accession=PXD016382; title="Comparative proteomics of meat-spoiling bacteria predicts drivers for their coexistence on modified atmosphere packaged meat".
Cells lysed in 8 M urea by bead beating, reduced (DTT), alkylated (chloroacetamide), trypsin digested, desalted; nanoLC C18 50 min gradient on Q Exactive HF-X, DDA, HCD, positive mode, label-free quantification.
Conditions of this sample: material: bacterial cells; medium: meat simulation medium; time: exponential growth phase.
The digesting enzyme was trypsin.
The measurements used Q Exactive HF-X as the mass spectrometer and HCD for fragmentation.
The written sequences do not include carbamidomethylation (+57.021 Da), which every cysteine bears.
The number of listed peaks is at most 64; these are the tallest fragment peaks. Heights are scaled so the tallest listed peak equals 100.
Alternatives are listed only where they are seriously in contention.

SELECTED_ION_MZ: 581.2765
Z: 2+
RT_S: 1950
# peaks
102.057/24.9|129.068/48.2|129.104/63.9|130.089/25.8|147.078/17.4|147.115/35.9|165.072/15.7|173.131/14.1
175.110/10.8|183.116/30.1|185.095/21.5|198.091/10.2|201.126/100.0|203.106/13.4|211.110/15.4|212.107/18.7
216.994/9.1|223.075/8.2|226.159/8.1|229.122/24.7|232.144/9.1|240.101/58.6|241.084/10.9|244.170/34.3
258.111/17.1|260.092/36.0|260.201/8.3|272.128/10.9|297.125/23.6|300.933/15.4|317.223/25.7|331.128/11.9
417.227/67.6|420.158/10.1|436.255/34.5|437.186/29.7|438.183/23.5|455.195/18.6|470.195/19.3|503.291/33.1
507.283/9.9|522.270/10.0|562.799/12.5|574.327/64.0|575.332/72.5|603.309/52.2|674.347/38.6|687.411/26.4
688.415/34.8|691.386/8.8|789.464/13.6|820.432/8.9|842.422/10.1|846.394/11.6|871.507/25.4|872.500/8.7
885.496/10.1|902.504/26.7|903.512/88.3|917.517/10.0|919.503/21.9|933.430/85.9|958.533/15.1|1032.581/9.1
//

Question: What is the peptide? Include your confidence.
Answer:
#1 EVSGDAWGQGR, confident, 99%

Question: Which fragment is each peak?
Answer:
  201.126 a2
  933.430 y9
  417.227 y4
  603.309 y5
  674.347 y6
  260.092 SGD internal
  102.057 a1
  229.122 b2
  470.195 b5-H2O
  211.110 b2-H2O
  331.128 SGDA internal
  846.394 y8
  232.144 y2
Another precursor seems to contribute: EQGGTIAGEGIK (2+), giving y1 147.115, b2 258.111, y2 260.201, y3 317.223, y5 503.291, y6 574.327, y7 687.411, y10 902.504